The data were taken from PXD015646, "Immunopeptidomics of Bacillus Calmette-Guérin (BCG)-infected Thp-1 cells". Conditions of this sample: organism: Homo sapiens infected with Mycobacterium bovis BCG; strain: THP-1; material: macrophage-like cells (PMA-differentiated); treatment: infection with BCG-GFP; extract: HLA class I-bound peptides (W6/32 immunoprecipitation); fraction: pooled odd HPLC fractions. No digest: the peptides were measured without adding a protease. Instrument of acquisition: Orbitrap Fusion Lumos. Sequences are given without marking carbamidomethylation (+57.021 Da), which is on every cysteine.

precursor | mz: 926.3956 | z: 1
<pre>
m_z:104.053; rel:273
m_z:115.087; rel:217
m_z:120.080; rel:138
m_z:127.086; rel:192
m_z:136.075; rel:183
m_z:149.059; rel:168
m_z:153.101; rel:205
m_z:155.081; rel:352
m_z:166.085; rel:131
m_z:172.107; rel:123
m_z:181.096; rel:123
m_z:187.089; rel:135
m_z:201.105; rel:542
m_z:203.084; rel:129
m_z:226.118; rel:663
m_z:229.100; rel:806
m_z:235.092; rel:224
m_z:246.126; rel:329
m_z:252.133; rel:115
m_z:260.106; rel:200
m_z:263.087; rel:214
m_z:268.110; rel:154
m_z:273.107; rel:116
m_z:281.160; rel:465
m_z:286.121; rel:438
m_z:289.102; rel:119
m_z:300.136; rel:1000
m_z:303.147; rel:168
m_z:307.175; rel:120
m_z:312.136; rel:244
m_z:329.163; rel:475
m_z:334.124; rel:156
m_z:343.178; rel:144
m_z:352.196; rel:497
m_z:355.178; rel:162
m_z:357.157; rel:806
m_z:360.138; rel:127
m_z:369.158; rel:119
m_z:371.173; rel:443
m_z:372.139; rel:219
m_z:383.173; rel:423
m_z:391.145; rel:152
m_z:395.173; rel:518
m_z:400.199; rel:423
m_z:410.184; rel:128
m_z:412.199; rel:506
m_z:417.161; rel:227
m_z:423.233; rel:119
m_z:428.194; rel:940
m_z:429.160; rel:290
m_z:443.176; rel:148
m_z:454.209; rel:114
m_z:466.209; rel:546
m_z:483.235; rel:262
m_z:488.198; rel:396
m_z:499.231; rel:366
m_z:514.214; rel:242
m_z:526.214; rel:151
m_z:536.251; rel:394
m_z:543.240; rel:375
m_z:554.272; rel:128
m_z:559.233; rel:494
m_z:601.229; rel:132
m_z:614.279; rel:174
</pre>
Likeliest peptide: MMAGPMAAF - 90%
Modified residues: none | Elemental formula: C40H63N9O10S3 | Mass error: +2.5 ppm | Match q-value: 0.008 | From protein: Cytokine-like nuclear factor N-PAC (GLYR1, Q49A26)
Fragment ions: 488.198 b5 | 536.251 y5 | 104.053 Imm-M | 235.092 a2 | 263.087 b2 | 334.124 b3 | 391.145 b4 | 120.080 Imm-F | 601.229 b6-H2O | 166.085 y1